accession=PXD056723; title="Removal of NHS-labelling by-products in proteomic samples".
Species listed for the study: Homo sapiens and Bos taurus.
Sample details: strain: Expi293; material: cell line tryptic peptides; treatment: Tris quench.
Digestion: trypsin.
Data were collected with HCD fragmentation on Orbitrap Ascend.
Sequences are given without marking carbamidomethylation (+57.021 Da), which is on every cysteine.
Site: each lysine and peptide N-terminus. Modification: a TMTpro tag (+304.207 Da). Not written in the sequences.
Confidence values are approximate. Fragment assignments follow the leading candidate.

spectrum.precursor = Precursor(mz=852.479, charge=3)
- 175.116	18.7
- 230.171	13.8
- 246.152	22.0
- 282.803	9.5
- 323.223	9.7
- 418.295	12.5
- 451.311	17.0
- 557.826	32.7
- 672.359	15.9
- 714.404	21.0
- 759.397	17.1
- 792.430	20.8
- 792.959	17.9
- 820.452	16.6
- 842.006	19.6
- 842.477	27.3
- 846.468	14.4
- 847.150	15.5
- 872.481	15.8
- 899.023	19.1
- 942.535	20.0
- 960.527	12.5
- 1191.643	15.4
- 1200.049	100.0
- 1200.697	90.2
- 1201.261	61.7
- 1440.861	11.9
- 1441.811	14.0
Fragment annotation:
175.116 y1 +R
246.152 y2 +A
672.359 y6
759.397 y7 +S
872.481 y8 +L
418.295 b1 +L
557.826 b7²⁺
714.404 b10²⁺ +ALE
842.006 b13²⁺ +GVV
960.527 y18-NH3²⁺
846.468 precursor-NH3³⁺
Proposed peptide: LLSRPQDALEGVVLSPSLEAR with an M+1 precursor
Estimated confidence: 0.50